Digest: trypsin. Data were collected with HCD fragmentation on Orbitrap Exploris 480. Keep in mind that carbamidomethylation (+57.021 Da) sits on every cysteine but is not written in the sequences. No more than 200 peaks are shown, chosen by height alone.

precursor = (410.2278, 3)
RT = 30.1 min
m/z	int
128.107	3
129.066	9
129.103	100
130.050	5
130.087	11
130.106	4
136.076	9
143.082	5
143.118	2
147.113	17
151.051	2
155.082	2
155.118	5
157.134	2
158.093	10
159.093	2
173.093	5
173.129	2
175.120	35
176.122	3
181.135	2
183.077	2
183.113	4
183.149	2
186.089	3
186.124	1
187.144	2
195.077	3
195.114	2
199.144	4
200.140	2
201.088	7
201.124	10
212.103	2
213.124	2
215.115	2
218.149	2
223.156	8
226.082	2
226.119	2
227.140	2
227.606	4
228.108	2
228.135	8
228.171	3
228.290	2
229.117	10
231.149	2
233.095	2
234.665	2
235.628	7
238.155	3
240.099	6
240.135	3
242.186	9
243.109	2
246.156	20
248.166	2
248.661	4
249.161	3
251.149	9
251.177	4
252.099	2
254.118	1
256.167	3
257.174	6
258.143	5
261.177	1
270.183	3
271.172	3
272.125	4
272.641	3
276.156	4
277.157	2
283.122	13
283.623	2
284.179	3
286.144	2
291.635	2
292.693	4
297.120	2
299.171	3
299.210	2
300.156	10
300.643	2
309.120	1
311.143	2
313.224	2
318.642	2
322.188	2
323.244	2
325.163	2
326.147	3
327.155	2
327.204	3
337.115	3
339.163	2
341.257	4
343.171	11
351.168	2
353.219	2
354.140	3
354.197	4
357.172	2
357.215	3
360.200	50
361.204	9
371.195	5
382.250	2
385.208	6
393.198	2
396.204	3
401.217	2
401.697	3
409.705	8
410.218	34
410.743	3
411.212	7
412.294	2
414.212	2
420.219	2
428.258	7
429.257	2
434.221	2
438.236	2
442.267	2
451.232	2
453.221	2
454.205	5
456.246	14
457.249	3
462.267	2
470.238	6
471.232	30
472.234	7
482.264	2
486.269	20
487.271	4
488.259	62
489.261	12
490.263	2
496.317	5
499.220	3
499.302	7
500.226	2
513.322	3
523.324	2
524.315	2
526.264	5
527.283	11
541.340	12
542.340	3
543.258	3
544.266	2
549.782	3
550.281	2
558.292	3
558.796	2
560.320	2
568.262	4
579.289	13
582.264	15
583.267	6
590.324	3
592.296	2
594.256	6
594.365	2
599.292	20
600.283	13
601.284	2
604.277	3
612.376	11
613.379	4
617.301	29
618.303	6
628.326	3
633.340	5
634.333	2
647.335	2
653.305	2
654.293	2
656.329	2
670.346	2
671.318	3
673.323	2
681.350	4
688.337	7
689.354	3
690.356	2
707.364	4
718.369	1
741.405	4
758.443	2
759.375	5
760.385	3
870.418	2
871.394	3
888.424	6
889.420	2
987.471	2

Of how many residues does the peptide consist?
Its length is 11 residues.

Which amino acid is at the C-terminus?
That is arginine (R).

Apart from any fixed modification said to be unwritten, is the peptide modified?
None.

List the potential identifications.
{"IKVEAAEQNAR": 0.99}

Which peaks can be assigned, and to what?
AA internal	143.082
y(1)-NH3	158.093
EA-CO internal	173.093
y(1)	175.120
y(1) M+1	176.122
EA-H2O internal	183.077
NA internal	186.089
EA internal	201.088
VE-CO internal	201.124
QN-CO internal	215.115
b(4)-NH3++	227.140
KV internal	228.171
VE internal	229.117
b(2)	242.186
QN internal	243.109
y(2)	246.156
b(5)++	271.172
EAA internal	272.125
VEA internal	300.156
y(5)-NH3++	300.643
b(3)-H2O	323.244
b(3)	341.257
y(3)-NH3	343.171
KVE internal	357.215
y(3)	360.200
y(3) M+1	361.204
VEAA internal	371.195
y(4)-NH3	471.232
y(4)-NH3 M+1	472.234
y(4)	488.259
y(4) M+1	489.261
y(4) M+2	490.263
b(5)-H2O	523.324
b(5)-NH3	524.315
b(5)	541.340
b(5) M+1	542.340
y(10)-NH3++	549.782
y(10)-NH3++ M+1	550.281
y(10)++	558.292
y(10)++ M+1	558.796
b(6)-H2O	594.365
y(5)-H2O	599.292
y(5)-NH3	600.283
y(5)-NH3 M+1	601.284
b(6)	612.376
b(6) M+1	613.379
y(5)	617.301
y(5) M+1	618.303
y(6)-NH3	671.318
y(6)	688.337
b(7)	741.405
y(7)	759.375
y(7) M+1	760.385
y(8)-H2O	870.418
y(8)-NH3	871.394
y(8)	888.424
y(8) M+1	889.420

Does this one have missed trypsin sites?
1 (after K2).